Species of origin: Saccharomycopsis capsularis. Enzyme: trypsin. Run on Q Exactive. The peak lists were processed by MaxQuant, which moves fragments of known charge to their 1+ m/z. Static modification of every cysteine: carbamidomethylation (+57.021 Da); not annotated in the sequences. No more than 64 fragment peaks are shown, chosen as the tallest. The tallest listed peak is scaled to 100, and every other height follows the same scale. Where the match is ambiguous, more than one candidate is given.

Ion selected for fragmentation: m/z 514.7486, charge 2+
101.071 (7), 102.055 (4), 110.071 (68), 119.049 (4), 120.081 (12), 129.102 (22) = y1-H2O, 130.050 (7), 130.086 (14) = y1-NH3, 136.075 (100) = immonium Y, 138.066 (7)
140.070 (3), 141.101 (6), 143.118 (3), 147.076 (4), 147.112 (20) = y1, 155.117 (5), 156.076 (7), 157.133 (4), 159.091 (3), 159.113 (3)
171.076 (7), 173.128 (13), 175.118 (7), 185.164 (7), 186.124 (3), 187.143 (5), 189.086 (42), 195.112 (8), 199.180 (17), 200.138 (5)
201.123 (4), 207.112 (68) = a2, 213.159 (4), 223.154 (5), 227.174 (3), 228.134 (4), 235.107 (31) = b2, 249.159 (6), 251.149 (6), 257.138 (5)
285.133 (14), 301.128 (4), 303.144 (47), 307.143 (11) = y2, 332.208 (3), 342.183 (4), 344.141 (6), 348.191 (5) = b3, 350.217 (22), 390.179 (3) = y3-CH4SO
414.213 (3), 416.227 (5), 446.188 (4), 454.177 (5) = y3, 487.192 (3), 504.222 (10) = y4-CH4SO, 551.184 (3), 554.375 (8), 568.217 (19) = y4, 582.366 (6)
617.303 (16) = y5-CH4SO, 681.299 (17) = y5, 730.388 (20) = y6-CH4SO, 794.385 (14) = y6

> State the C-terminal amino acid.
K, lysine.

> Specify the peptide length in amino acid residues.
8 residues long.

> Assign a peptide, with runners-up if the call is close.
AYLLNM[Oxidation]CK
Assignment confidence: very strong

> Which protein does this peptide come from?
T-complex protein 1 subunit delta (DASC09_012760, A0AAV5QGW1, Saccharomycopsis crataegensis), residues 277 to 284.